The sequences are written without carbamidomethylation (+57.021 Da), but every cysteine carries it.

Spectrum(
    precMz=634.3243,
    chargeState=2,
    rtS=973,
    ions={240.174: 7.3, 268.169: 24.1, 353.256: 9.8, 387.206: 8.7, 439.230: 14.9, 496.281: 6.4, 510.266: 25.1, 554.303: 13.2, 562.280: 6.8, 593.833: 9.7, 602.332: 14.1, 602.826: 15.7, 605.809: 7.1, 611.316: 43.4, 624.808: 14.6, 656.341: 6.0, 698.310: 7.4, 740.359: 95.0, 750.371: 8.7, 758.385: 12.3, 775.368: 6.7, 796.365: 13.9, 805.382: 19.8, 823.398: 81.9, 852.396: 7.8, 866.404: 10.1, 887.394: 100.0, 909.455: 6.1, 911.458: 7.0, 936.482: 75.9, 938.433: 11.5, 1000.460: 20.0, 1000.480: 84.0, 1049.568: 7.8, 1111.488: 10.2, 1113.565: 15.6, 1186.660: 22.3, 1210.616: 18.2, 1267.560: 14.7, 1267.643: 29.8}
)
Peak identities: 439.230 (y3 +TYR), 510.266 (y4 +A), 611.316 (y5 +T), 740.359 (y6 +E), 887.394 (y7 +M[Oxidation]), 1000.480 (y8 +L), 1113.565 (y9 +I), 1210.616 (y10 +P), 605.809 (y10++), 268.169 (b3 +GPI), 758.385 (b7), 823.398 (y7-CH4SO), 936.482 (y8-CH4SO), 1049.568 (y9-CH4SO), 240.174 (a3), 1267.643 (parent)
Top hit: GPILM[Oxidation]ETATYR
Probability: 99%
Mods: oxidation on M5
Molecular formula: C55H90N14O18S
Calculated mass: 1266.6278 Da
Intensity explained: 70%
Cleavages seen: 8 of 10
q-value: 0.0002
Observed mass: 1266.634 Da

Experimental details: Digestion protease: trypsin. The experiment used timsTOF Pro as its mass spectrometer.